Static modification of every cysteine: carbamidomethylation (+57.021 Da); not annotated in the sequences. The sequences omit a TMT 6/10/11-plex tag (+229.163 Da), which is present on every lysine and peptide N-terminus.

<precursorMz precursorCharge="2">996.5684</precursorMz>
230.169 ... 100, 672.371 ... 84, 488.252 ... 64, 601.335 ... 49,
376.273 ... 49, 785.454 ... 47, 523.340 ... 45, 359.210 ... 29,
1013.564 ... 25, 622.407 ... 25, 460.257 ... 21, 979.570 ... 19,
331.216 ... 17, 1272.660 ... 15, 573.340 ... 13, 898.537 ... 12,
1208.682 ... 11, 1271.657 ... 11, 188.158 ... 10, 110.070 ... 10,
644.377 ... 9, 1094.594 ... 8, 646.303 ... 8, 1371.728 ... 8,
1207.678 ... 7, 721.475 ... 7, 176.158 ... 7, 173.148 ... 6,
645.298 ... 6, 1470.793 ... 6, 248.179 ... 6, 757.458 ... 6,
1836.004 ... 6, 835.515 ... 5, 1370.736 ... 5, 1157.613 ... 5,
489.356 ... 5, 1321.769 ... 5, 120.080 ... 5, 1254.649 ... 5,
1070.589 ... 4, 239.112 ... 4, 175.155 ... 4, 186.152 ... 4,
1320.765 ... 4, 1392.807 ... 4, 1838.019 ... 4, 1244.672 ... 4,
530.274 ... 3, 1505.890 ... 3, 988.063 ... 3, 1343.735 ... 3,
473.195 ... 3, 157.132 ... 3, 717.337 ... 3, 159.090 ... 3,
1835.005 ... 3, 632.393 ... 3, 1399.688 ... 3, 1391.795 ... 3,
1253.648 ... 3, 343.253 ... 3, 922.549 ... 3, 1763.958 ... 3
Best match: EELALLDGSNVVFK, 0.99
Mods: only the fixed ones
Formula: C85[13C]8H152N18[15N]2O27
Share of listed intensity explained: 83%
Bond coverage: 13 of 13
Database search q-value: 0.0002
Measured neutral mass: 1991.122 Da
Residues whose order the peaks leave open: none
Annotated peaks:
230.169 ... 100 <tag ion>, 672.371 ... 84 <b4>, 488.252 ... 64 <b2>, 601.335 ... 49 <b3>,
376.273 ... 49 <y1>, 785.454 ... 47 <b5>, 523.340 ... 45 <y2>, 359.210 ... 29 <b1>,
1013.564 ... 25 <b7>, 622.407 ... 25 <y3>, 460.257 ... 21 <a2>, 979.570 ... 19 <y7>,
331.216 ... 17 <a1>, 1272.660 ... 15 <b10 isotope>, 573.340 ... 13 <a3>, 898.537 ... 12 <b6>,
1208.682 ... 11 <unassigned>, 1271.657 ... 11 <b10>, 188.158 ... 10 <unassigned>, 110.070 ... 10 <unassigned>,
644.377 ... 9 <a4>, 1094.594 ... 8 <y8>, 646.303 ... 8 <unassigned>, 1371.728 ... 8 <b11 isotope>,
1207.678 ... 7 <y9>, 721.475 ... 7 <y4>, 176.158 ... 7 <unassigned>, 173.148 ... 6 <unassigned>,
645.298 ... 6 <unassigned>, 1470.793 ... 6 <unassigned>, 248.179 ... 6 <unassigned>, 757.458 ... 6 <a5>,
1836.004 ... 6 <unassigned>, 835.515 ... 5 <y5>, 1370.736 ... 5 <b11>, 1157.613 ... 5 <b9>,
489.356 ... 5 <unassigned>, 1321.769 ... 5 <y10 isotope>, 120.080 ... 5 <F immonium>, 1254.649 ... 5 <unassigned>,
1070.589 ... 4 <b8>, 239.112 ... 4 <unassigned>, 175.155 ... 4 <unassigned>, 186.152 ... 4 <unassigned>,
1320.765 ... 4 <y10>, 1392.807 ... 4 <y11 isotope>, 1838.019 ... 4 <unassigned>, 1244.672 ... 4 <unassigned>,
530.274 ... 3 <unassigned>, 1505.890 ... 3 <unassigned>, 988.063 ... 3 <unassigned>, 1343.735 ... 3 <unassigned>,
473.195 ... 3 <unassigned>, 157.132 ... 3 <unassigned>, 717.337 ... 3 <unassigned>, 159.090 ... 3 <unassigned>,
1835.005 ... 3 <unassigned>, 632.393 ... 3 <unassigned>, 1399.688 ... 3 <unassigned>, 1391.795 ... 3 <y11>,
1253.648 ... 3 <b10-H2O>, 343.253 ... 3 <unassigned>, 922.549 ... 3 <y6>, 1763.958 ... 3 <unassigned>

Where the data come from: Digestion of the proteins employed trypsin. Fragmented by HCD.